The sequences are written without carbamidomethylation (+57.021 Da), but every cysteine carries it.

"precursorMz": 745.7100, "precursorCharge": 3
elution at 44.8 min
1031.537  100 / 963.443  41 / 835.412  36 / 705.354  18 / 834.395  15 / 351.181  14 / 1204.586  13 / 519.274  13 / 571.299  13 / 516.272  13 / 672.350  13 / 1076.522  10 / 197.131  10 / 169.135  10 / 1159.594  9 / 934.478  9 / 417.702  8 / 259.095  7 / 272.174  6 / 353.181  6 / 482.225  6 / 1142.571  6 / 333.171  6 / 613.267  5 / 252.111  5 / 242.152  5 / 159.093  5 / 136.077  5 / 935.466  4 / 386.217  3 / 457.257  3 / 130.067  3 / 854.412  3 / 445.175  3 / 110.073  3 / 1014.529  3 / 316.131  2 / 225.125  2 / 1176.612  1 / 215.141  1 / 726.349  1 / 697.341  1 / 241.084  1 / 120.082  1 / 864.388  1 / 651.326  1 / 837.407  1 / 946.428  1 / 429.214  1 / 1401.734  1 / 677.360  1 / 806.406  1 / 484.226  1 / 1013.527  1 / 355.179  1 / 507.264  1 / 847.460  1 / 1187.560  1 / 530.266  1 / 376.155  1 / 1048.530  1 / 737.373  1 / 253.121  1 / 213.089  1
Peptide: HNVPAWEELQPVYTNANPR (secure, 99%)
Theoretical neutral mass: 2234.0869 Da
Protein match: Fc receptor-like protein 5 (FCRL5, Q96RD9)
Protein's organism: Homo sapiens
Peak assignments: 110.073 [Imm-H]; 136.077 [Imm-Y]; 159.093 [Imm-W]; 169.135 [internal VP-CO]; 197.131 [internal VP]; 241.084 [internal EE-H2O]; 242.152 [internal LQ]; 252.111 [b2+]; 259.095 [internal EE]; 272.174 [y2+]; 316.131 [internal WE]; 333.171 [b3-H2O+]; 351.181 [b3+]; 353.181 [b6++]; 355.179 [internal PAW]; 386.217 [y3+]; 417.702 [b7++]; 445.175 [internal WEE]; 457.257 [y4+]; 482.225 [b8++]; 484.226 [internal PAWE]; 507.264 [y9-H2O++]; 516.272 [y9++]; 519.274 [b5+]; 571.299 [y5+]; 613.267 [internal PAWEE]; 651.326 [b11++]; 672.350 [y6+]; 677.360 [a6+]; 705.354 [b6+]; 726.349 [internal PAWEEL]; 806.406 [a7+]; 834.395 [b7+]; 835.412 [y7+]; 934.478 [y8+]; 963.443 [b8+]; 1013.527 [y9-H2O+]; 1031.537 [y9+]; 1048.530 [a9+]; 1076.522 [b9+]; 1142.571 [y10-NH3+]; 1159.594 [y10+]; 1187.560 [b10-NH3+]; 1204.586 [b10+]; 1401.734 [y12+]

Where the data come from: The specimen is from Homo sapiens. Fragmentation mode: HCD.